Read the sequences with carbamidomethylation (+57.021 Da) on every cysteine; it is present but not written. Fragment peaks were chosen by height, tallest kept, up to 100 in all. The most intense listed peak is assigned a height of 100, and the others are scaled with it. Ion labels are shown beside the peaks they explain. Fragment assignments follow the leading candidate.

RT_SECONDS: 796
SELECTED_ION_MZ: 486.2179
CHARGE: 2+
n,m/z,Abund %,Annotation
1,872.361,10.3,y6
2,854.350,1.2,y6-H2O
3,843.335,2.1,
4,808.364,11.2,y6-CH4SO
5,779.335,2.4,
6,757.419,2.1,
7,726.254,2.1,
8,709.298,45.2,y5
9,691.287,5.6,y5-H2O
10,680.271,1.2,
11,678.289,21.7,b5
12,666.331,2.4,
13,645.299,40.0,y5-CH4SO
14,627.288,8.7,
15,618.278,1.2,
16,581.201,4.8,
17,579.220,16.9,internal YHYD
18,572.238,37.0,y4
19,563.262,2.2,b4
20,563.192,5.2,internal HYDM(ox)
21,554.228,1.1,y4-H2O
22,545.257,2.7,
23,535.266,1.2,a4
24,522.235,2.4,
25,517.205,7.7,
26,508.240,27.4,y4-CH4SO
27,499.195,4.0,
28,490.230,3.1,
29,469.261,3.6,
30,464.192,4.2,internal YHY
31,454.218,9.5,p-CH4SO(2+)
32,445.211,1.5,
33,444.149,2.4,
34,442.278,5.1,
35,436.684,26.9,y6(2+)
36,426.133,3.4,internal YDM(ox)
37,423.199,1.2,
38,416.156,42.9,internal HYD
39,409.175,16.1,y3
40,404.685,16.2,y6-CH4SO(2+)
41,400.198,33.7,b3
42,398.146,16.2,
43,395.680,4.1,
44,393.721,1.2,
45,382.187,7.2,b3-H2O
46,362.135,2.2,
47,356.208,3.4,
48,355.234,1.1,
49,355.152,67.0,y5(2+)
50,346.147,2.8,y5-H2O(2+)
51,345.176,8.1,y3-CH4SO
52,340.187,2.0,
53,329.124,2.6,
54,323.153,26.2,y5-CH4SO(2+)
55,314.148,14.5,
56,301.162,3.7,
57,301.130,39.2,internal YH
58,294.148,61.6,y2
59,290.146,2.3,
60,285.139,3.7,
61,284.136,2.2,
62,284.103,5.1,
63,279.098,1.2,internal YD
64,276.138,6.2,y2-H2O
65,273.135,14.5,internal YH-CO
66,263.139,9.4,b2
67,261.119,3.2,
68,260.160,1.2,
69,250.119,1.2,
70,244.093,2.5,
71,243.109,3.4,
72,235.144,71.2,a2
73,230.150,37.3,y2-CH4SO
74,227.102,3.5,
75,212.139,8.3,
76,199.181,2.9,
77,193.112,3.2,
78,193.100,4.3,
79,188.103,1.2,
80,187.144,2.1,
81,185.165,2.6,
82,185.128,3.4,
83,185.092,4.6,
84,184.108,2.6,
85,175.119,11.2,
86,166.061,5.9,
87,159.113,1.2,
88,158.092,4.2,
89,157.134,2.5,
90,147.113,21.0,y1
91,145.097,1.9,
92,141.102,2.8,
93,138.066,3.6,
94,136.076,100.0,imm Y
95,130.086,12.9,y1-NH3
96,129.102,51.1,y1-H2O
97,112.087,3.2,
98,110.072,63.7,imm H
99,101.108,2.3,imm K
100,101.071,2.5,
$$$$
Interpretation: VYHYDM(ox)K (prob. 99%)
Modified residues: oxidation on M6; Elemental formula: C44H62N10O13S; Protein match: Pantetheine hydrolase VNN2 (VNN2, O95498); Location: 287-293; Protein's organism: Homo sapiens; Precursor neutral mass: 970.421 Da

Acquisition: Species sampled: Homo sapiens. Experimental condition: material: saliva; clinical group: healthy; fraction: 2. Protease used: trypsin. The method of fragmentation was HCD.